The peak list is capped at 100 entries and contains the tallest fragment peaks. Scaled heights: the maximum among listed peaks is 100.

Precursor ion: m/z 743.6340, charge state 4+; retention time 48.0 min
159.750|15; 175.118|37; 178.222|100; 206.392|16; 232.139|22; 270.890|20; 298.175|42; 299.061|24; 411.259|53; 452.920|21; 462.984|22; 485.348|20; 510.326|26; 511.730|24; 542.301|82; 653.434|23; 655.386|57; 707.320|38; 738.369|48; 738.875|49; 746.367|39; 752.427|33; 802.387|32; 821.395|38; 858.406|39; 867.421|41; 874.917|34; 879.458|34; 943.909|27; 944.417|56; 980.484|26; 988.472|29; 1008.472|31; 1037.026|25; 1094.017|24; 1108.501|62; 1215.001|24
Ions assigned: 175.12 (y1+ +R), 746.37 (y13++), 874.92 (y15++ +QE), 988.47 (y17++ +NL), 802.39 (y21+++), 298.18 (b3+ +SPI), 411.26 (b4+ +L), 510.33 (b5+ +V), 752.43 (b8+ +GGQ)
Match: SPILVGGQMLNLQEPSHLHVM[+15.9949]GEVVDR (confidence 75%); alternatively SPILVGGQM[+15.9949]LNLQEPSHLHVMGEVVDR (confidence 15%)
Source protein: Galactofuranosyltransferase GlfT2 (glfT2, A0R628); Location: 289-315

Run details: Sample species: Mycolicibacterium smegmatis. Experimental condition: material: cells; genotype: wild type (untagged); time: stationary phase (24 h); medium: Middlebrook 7H9 with 0.2% glycerol and 0.05% Tween 80; extract: anti-FLAG immunoprecipitation eluate. Proteins were cut into peptides with trypsin. Instrument: Orbitrap Fusion Lumos, HCD.